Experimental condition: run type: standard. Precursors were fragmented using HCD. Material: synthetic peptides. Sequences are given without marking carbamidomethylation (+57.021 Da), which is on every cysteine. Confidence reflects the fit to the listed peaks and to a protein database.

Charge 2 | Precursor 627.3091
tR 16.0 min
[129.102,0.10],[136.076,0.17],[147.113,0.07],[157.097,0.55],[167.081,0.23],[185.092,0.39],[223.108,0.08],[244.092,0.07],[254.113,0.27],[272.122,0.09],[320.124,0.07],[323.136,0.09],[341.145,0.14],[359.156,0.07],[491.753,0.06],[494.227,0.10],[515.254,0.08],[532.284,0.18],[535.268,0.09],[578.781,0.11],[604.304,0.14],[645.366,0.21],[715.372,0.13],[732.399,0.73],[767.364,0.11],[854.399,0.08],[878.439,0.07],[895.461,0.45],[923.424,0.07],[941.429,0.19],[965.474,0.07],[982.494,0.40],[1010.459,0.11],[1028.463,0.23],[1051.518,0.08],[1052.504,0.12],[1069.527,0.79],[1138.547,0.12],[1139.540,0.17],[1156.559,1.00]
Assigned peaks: y10 1156.559, y9 1069.527, y6 732.399, a2 157.097, y7 895.461, y8 982.494, b2 185.092, b3-H2O 254.113, b2-H2O 167.081, y5 645.366, y4 532.284, y10-NH3 1139.540, imm(Y) 136.076, b4-H2O 341.145, y6-NH3 715.372, y9-NH3 1052.504, y10-H2O 1138.547, y10^2 578.781, y1-H2O 129.102, b3 272.122, y9^2 535.268, y4-NH3 515.254, y9-H2O 1051.518, b4 359.156, y1 147.113, y7-NH3 878.439, y8-NH3 965.474, y8^2 491.753
Assignment: PSSSYSLNRDK
Probability correct: 99%
Formula: C52H84N16O20
Calculated monoisotopic mass: 1252.6048 Da
Error: -0.9 ppm
Intensity explained: 84%
Bonds covered: 8 of 10
Order taken from the database: N8-D10